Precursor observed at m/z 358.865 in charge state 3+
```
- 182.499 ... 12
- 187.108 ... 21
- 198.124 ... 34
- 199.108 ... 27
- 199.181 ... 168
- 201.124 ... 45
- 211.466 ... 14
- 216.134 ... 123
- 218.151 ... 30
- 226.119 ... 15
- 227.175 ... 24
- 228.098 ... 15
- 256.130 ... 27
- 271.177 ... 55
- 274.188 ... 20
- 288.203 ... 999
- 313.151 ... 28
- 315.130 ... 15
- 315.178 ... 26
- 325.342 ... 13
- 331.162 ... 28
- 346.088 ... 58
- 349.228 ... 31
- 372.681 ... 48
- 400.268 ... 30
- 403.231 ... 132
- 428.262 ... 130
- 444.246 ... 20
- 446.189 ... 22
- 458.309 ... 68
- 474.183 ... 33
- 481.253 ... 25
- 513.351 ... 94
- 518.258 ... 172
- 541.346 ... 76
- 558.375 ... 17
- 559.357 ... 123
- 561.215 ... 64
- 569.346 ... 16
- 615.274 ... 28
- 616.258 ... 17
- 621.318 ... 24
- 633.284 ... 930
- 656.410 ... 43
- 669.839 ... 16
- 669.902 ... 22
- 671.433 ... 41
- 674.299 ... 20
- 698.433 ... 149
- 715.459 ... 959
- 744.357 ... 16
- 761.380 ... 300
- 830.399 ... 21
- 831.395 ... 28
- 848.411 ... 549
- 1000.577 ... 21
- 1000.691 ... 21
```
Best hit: IISKDDDLR 0.99
Mods: none | Chemical formula: C45H79N13O17 | Intensity explained: 64% | Organism: Saccharomyces cerevisiae | Precursor neutral mass: 1073.573 Da
Assigned peaks:
288.203: y(2)
633.284: y(5)
848.411: y(7)
761.380: y(6)
518.258: y(4)
199.181: a(2)
403.231: y(3)
216.134: int. SK
346.088: int. DDD
271.177: y(2)-NH3
372.681: y(6)-NH3²⁺
201.124: int. IS
198.124: int. SK-H2O
474.183: int. KDDD
331.162: int. SKD
313.151: int. SKD-H2O
615.274: y(5)-H2O
481.253: y(8)²⁺
227.175: b(2)
446.189: int. SKDD
830.399: y(7)-H2O
444.246: int. ISKD
616.258: y(5)-NH3
744.357: y(6)-NH3

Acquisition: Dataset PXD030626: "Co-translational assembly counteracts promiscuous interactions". The analysed material came from Saccharomyces cerevisiae. Recorded for this sample: material: affinity pull-down eluate. Digestion was done with trypsin. Spectra from Orbitrap Fusion Lumos. Fragment m/z values are singly charged equivalents where a charge could be assigned, and as recorded otherwise.